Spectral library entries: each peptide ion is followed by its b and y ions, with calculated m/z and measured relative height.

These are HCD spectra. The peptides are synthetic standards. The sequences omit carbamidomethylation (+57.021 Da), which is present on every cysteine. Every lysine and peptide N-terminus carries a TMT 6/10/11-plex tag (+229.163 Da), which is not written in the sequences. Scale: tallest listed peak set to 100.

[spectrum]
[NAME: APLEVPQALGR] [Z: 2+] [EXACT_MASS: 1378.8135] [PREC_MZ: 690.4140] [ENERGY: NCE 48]
Peak m/z;Relative intensity;Annotation
175.12;54;y1
232.14;15;y2
301.21;98;b1
321.19;2;y6++
345.22;12;y3
398.26;13;b2
416.26;15;y4
511.34;25;b3
544.32;3;y5
640.39;100;b4
641.37;73;y6
739.46;33;b5
740.44;39;y7
869.48;9;y8
982.57;6;y9
1079.62;25;y10

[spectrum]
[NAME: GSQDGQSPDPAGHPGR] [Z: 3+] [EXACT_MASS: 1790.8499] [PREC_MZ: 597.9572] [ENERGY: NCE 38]
Peak m/z;Relative intensity;Annotation
175.12;6;y1
232.14;2;y2
233.63;3;y4++
262.14;4;y5++
287.19;4;b1
297.66;6;y6++
329.19;43;y3
346.19;71;y7++
374.22;11;b2
403.70;5;y8++
452.23;8;y9++
466.25;6;y4
495.74;4;y10++
502.28;24;b3
523.27;22;y5
594.31;15;y6
617.31;36;b4
674.33;28;b5
691.36;100;y7
802.39;23;b6
806.39;6;y8
889.42;14;b7
903.44;16;y9
990.48;4;y10
1101.50;7;b9

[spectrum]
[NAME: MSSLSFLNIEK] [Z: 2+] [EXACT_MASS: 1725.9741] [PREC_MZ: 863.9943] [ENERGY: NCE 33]
Peak m/z;Relative intensity;Annotation
361.21;65;b1
376.28;100;y1
448.24;32;b2
505.32;60;y2
535.27;40;b3
618.40;27;y3
648.36;43;b4
732.45;49;y4
735.39;41;b5
845.53;34;y5
882.46;31;b6
992.60;18;y6
995.54;26;b7
1079.63;30;y7
1109.59;23;b8
1192.71;9;y8
1222.67;13;b9
1279.75;8;y9
1351.71;14;b10
1366.78;17;y10

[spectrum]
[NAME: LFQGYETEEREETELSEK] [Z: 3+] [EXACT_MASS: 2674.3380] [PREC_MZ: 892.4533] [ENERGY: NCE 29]
Peak m/z;Relative intensity;Annotation
343.25;94;b1
376.28;92;y1
490.32;45;b2
505.32;24;y2
592.35;57;y3
618.38;36;b3
675.36;48;y9++
705.43;39;y4
739.88;100;y10++
741.87;17;b10++
804.40;8;y11++
806.40;10;b11++
834.48;18;y5
838.47;39;b5
854.93;54;y12++
870.92;30;b12++
935.52;42;y6
967.51;42;b6
985.96;33;b14++
1000.98;12;y14++
1029.49;39;y15++
1042.50;9;b15++
1064.57;15;y7
1068.56;19;b7
1086.02;12;b16++
1093.52;22;y16++
1150.54;35;b17++
1167.05;99;y17++
1193.61;23;y8
1197.60;47;b8
1326.64;25;b9

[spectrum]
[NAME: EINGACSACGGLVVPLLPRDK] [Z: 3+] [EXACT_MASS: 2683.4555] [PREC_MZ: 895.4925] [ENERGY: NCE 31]
Peak m/z;Relative intensity;Annotation
359.21;17;b1
372.73;6;y4++
376.28;31;y1
472.30;14;b2
491.30;2;y2
534.34;38;y7++
583.88;18;y8++
586.34;10;b3
633.41;11;y9++
643.36;7;b4
689.95;3;y10++
714.40;20;b5
718.46;4;y11++
744.46;13;y4
746.97;6;y12++
826.99;8;y13++
857.54;5;y5
906.02;7;y15++
961.46;9;b7
986.04;10;y16++
1021.56;5;y17++
1032.50;23;b8
1050.07;11;y18++
1067.68;100;y7
1097.59;3;b19++
1107.09;19;y19++
1155.10;16;b20++
1163.63;13;y20++
1166.75;28;y8
1192.53;6;b9
1306.57;19;b11
1419.66;9;b12
1492.94;5;y12
1518.72;8;b13
1617.79;7;b14
1652.97;3;y13

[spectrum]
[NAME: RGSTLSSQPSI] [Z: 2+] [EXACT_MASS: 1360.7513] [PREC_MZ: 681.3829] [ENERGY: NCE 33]
Peak m/z;Relative intensity;Annotation
132.10;1;y1
219.13;15;y2
316.19;100;y3
372.73;1;b5++
386.27;2;b1
416.25;3;b6++
444.25;2;y4
459.76;8;b7++
523.79;92;b8++
572.32;15;b9++
615.84;41;b10++
631.37;2;b4
744.46;4;b5
831.49;5;b6
918.52;10;b7
1046.58;65;b8

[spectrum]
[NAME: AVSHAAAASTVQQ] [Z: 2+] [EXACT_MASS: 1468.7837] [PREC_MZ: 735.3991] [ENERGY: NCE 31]
Peak m/z;Relative intensity;Annotation
147.08;10;y1
275.14;30;y2
301.21;4;b1
374.20;6;y3
383.72;34;b6++
400.28;6;b2
419.24;90;b7++
454.76;100;b8++
475.25;3;y4
487.31;4;b3
498.28;32;b9++
548.80;13;b10++
562.28;3;y5
598.34;6;b11++
624.37;14;b4
662.36;20;b12++
695.40;20;b5
704.36;1;y7
766.44;24;b6
837.48;25;b7
908.52;28;b8
995.55;11;b9
1096.59;7;b10
1195.66;13;b11
1323.72;3;b12

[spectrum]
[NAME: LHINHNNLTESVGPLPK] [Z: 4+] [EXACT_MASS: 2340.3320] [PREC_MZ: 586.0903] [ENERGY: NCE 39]
Peak m/z;Relative intensity;Annotation
237.17;13;y2++
343.25;4;b1
358.20;3;b7+++
376.28;18;y1
422.75;2;b5++
429.58;2;b9+++
473.33;100;y2
479.77;9;b6++
480.31;4;b2
536.80;29;b7++
593.34;17;b8++
621.35;1;y15+++
643.86;6;b9++
683.47;5;y4
707.44;5;b4
708.38;10;b10++
740.49;3;y5
751.90;8;b11++
829.94;4;b13++
844.50;4;b5
958.54;2;b6

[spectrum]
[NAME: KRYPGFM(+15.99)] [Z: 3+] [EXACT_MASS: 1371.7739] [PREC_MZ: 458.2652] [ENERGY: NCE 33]
Peak m/z;Relative intensity;Annotation
166.05;100;y1
313.12;18;y2
372.27;43;b2++
453.80;25;b3++
467.20;36;y4
530.84;82;b5++
604.37;100;b6++

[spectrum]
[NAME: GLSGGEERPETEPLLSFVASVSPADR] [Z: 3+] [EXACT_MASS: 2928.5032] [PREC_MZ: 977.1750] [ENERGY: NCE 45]
Peak m/z;Relative intensity;Annotation
175.12;100;y1
181.10;3;y3++
287.19;43;b1
290.15;7;y2
361.18;3;y3
400.28;24;b2
458.24;22;y4
487.31;17;b3
508.27;8;b8++
544.33;17;b4
545.27;11;y5
601.35;21;b5
621.32;9;b10++
644.34;6;y6
671.84;4;b11++
730.39;34;b6
731.37;15;y7
736.36;31;b12++
784.89;13;b13++
802.41;16;y8
841.43;23;b14++
859.44;19;b7
897.98;10;b15++
901.47;9;y9
941.49;11;b16++
1048.54;4;y10
1100.57;2;y20++
1135.57;9;y11
1248.66;3;y12
1458.80;6;y14

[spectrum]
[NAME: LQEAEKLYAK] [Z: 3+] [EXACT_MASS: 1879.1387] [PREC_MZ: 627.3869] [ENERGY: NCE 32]
Peak m/z;Relative intensity;Annotation
343.25;96;b1
376.28;67;y1
447.31;66;y2
471.31;36;b2
540.86;86;y5++
579.35;71;b6++
600.36;57;b3
605.38;26;y6++
610.38;100;y3
635.89;86;b7++
640.90;84;y7++
671.39;23;b4
705.42;34;y8++
717.42;35;b8++
723.46;40;y4
752.94;24;b9++
769.45;64;y9++
800.44;38;b5